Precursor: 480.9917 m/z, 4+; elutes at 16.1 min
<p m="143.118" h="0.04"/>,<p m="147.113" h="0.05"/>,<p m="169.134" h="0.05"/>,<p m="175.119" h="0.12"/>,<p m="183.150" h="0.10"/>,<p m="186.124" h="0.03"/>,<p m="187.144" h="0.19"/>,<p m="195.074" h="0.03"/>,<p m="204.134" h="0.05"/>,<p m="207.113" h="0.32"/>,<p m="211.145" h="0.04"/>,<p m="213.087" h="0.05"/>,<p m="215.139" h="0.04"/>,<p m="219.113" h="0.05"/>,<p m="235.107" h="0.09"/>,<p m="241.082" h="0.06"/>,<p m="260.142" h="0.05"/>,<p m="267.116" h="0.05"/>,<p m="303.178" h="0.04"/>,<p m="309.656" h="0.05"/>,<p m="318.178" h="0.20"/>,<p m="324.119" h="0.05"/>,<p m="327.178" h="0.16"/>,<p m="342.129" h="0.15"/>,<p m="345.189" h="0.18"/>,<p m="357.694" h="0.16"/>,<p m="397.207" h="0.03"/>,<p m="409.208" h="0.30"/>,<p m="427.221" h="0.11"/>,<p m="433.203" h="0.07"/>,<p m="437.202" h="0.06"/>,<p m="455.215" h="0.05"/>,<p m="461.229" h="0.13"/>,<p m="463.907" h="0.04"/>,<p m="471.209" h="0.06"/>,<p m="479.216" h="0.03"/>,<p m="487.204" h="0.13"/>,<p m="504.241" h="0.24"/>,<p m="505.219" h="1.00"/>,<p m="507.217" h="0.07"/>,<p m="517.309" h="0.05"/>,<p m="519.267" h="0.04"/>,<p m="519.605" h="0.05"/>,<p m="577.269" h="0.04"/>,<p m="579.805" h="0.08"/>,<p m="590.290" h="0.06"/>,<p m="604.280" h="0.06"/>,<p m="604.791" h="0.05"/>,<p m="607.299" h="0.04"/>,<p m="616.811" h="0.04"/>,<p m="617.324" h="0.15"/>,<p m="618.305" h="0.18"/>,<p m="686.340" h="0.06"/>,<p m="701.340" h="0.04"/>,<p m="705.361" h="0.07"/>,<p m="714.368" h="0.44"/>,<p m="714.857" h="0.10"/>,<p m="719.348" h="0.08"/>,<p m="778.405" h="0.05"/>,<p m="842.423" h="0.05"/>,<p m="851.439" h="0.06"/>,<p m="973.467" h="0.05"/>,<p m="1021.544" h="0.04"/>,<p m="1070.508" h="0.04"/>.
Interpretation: AYMKGPDHGIHPLAN(+0.98)GGGK - confident, 99%
Formula: C84H129N25O25S
Calculated mass: 1919.9312 Da
Explained intensity: 35%
Source protein: Oil body-associated protein 1A (OBAP1A, Q9ZVY7)
Species: Arabidopsis thaliana
Measured neutral mass: 1919.938 Da
Ions assigned: 147.113 is y1, 186.124 is y2-H2O, 204.134 is y2, 207.113 is a2, 235.107 is b2, 318.178 is y4, 357.694 is y8 2+, 397.207 is internal PLAN(+0.98), 433.203 is y5, 479.216 is b9 2+, 504.241 is y6, 519.267 is y16 3+, 519.605 is y16 3+ isotope, 579.805 is y12 2+, 604.280 is b11 2+, 617.324 is y7, 714.368 is y8, 778.405 is y16 2+, 851.439 is y9, 1021.544 is y11, 1070.508 is b10

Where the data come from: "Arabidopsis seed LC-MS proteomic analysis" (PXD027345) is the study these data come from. Source organism: Arabidopsis thaliana. Experimental condition: strain: Columbia-0; material: germinating seeds; genotype: wild type; extract: total protein, chloroform/methanol precipitation, tryptic digest. For digestion, trypsin was used. MS/MS on Q Exactive HF, fragmentation by HCD.